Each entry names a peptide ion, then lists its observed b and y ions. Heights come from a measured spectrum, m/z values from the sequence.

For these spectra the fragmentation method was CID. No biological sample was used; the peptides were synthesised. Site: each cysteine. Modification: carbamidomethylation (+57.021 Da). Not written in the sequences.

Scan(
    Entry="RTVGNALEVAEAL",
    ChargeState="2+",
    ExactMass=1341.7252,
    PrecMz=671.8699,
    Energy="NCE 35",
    mz=[203.139,258.156,300.167,332.182,357.224,403.219,414.246,421.230,470.764,502.287,506.283,528.289,570.804,599.326,606.323,631.330,712.410,744.414,815.451,841.453,940.521,986.515,1011.558,1140.601,1211.638],
    abundance=[2,2,3,3,3,7,2,1,8,9,25,4,95,10,100,7,11,3,1,21,36,1,20,16,2],
    ann=["y2","b2","b6^2","y3","b3","y4","b4","b8^2","b9^2","y5","b10^2","b5","b11^2","b6","b12^2","y6","b7","y7","y8","b8","b9","y10","b10","b11","b12"]
)

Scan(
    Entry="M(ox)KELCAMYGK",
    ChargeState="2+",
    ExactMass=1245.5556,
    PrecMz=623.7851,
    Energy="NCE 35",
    mz=[204.134,276.138,339.651,367.198,405.180,440.690,486.220,498.238,518.264,522.222,550.267,569.275,678.295,729.306,749.332,842.390,880.373,971.432,1043.436,1099.527,1100.457],
    abundance=[10,25,3,33,24,3,6,18,15,13,16,43,6,46,9,82,27,100,30,7,13],
    ann=["y2","b2","b5^2","y3","b3","b7^2","y8^2","y4","b4","b8^2","y9^2","y5","b5","y6","b6","y7","b7","y8","b8","y9","b9"]
)

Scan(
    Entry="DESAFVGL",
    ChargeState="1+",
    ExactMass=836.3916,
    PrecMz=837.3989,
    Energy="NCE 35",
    mz=[288.192,332.109,403.146,435.260,506.297,550.214,593.329,649.283,706.304],
    abundance=[2,2,4,5,1,24,4,100,23],
    ann=["y3","b3","b4","y4","y5","b5","y6","b6","b7"]
)

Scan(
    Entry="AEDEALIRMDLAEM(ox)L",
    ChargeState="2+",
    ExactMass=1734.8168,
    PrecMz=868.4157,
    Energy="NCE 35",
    mz=[279.137,316.114,408.180,445.157,479.217,515.255,516.194,554.280,572.769,592.301,610.823,629.278,646.341,664.829,707.328,710.862,729.351,742.362,768.376,802.868,832.897,838.369,898.463,994.470,1029.503,1107.554,1144.530,1220.638,1257.614,1291.675,1328.651,1420.717,1457.694],
    abundance=[20,4,19,2,24,1,4,1,7,21,6,16,3,6,16,5,14,21,5,81,9,19,31,59,26,27,45,16,100,7,82,2,59],
    ann=["y2","b3","y3","b4","y4","b9^2","b5","y9^2","b10^2","y5","y10^2","b6","y11^2","b12^2","y6","y12^2","b13^2","b7","y13^2","b14^2","y14^2","y7","b8","y8","b9","y9","b10","y10","b11","y11","b12","y12","b13"]
)

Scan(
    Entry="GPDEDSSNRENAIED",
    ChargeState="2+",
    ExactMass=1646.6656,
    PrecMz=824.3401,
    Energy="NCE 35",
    mz=[263.087,270.108,376.171,399.151,447.209,514.178,544.218,561.251,601.210,625.268,636.758,688.242,689.789,690.294,693.300,757.821,795.829,802.285,846.395,958.386,960.438,1047.470,1087.429,1134.502,1201.472,1249.529,1272.509,1378.572,1385.593,1493.599],
    abundance=[4,4,8,6,3,14,2,3,9,2,37,4,3,4,79,100,1,6,7,15,7,9,19,21,24,8,41,3,44,1],
    ann=["y2","b3","y3","b4","y4","b5","b10^2","y5","b6","y11^2","b12^2","b7","y12^2","y6","b13^2","b14^2","y14^2","b8","y7","b9","y8","y9","b10","y10","b11","y11","b12","y12","b13","y13"]
)

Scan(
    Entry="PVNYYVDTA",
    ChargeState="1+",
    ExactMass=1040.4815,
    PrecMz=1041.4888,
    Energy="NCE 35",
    mz=[311.171,405.198,474.235,568.261,637.298,731.325,736.366,845.368,851.393,952.441],
    abundance=[7,2,21,3,45,8,82,6,100,99],
    ann=["b3","y4","b4","y5","b5","y6","b6","y7","b7","b8"]
)

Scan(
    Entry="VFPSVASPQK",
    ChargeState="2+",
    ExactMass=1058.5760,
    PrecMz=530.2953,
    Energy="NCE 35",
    mz=[247.144,372.224,407.227,459.256,480.761,601.334,629.362,716.394,813.446],
    abundance=[9,3,100,9,2,8,1,1,35],
    ann=["b2","y3","y8^2","y4","y9^2","b6","y6","y7","y8"]
)

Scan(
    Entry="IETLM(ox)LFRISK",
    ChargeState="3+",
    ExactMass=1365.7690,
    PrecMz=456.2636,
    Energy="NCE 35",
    mz=[243.134,344.182,512.305,562.828,627.350],
    abundance=[11,1,4,100,27],
    ann=["b2","b3","y8^2","y9^2","y10^2"]
)

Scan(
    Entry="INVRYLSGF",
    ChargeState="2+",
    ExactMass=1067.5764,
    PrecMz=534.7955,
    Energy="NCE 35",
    mz=[166.086,223.108,228.134,310.140,327.203,421.232,423.224,423.745,452.256,478.253,483.304,586.287,646.367,742.388,759.451,841.457,846.483,903.505,955.500],
    abundance=[20,27,17,30,7,7,7,7,10,17,20,10,13,33,100,50,67,33,17],
    ann=["y1","y2","b2","y3","b3","y7^2","y4","b7^2","b8^2","y8^2","b4","y5","b5","y6","b6","y7","b7","b8","y8"]
)

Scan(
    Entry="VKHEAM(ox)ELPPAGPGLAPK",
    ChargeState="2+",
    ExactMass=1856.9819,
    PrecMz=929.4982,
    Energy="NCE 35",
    mz=[315.203,494.272,565.309,573.830,582.361,610.311,639.382,687.348,710.420,712.345,772.401,807.472,815.917,841.387,856.445,879.964,904.525,954.471,1017.609,1051.524,1146.652,1219.614,1276.635,1293.687,1364.724,1430.710,1493.767,1543.794,1614.831,1630.826],
    abundance=[1,3,3,2,4,1,9,3,2,3,2,17,31,8,2,2,100,45,10,3,6,5,3,5,8,2,5,4,7,2],
    ann=["y3","b4","b5","y12^2","y6","b11^2","y7","b13^2","y8","b6","b15^2","y9","y16^2","b7","b17^2","y17^2","y10","b8","y11","b9","y12","b11","b12","y13","y14","b14","y15","b15","b16","y16"]
)

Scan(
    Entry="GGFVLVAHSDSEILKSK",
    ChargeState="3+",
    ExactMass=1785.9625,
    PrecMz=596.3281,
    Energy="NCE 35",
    mz=[234.145,262.119,294.708,361.187,362.240,402.745,474.271,475.324,503.774,535.767,572.304,573.340,588.408,607.822,644.377,657.357,713.899,717.451,763.433,781.436,804.483,820.936,836.967,983.495,1006.542,1199.569],
    abundance=[2,15,2,10,5,12,11,9,3,3,10,10,8,17,3,54,100,1,51,2,3,3,7,4,2,1],
    ann=["y2","b3","y5^2","b4","y3","y7^2","b5","y4","y9^2","b11^2","y10^2","b6","y5","y11^2","b7","y12^2","y13^2","y6","y14^2","b8","y7","b16^2","y15^2","b10","y9","b12"]
)